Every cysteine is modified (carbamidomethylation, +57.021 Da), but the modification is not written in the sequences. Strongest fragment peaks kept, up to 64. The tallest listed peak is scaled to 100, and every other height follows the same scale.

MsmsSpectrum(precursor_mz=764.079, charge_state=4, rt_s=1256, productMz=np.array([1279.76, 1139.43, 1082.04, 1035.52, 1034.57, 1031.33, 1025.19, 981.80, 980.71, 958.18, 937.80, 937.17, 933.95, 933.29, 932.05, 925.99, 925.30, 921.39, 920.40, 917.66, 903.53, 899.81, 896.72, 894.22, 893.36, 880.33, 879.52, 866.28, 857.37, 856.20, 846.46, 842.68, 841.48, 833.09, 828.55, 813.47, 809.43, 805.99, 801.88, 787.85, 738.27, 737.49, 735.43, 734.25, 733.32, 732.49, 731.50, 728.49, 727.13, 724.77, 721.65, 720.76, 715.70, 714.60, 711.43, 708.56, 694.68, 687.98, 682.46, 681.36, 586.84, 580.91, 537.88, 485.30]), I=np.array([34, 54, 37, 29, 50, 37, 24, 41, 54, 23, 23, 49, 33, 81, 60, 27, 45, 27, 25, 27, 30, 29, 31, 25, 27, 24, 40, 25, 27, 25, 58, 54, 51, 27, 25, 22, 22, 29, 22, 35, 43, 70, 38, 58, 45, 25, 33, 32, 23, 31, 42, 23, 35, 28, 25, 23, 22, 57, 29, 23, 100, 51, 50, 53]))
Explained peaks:
| m/z | ion |
|---|---|
| 727.13 | y_6+ |
| 737.49 | y_13++ |
| 805.99 | y_14++ +H |
| 537.88 | y_14+++ |
| 879.52 | y_15++ +F |
| 586.84 | y_15+++ |
| 937.17 | y_16++ +D |
| 980.71 | y_17++ +S |
| 1031.33 | y_18++ +T |
| 687.98 | y_18+++ |
| 721.65 | y_19+++ +T |
| 1139.43 | y_20++ +D |
| 933.29 | y_24+++ |
| 921.39 | b_15++ |
| 841.48 | y_8+ or b_14++ |
Sequence: QKTCCVDTTSDFHTCQDKGGHCVSPK - 99%
PTMs: only the fixed ones; Explained intensity: 32%; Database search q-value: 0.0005; Observed mass: 3052.287 Da; Residues the ladder does not order: Q1-K2, T3-V6, T14-C15, Q16-G20, H21-K26

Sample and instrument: The biological material was derived from Gallus gallus. Conditions of this sample: strain: Lohmann Tradition laying hens; material: egg vitelline membrane; time: 28 days storage; treatment: storage at 4 °C. Digestion was done with trypsin. MS used: LTQ Orbitrap Velos. The fragment scans are low resolution (about ±0.5 m/z).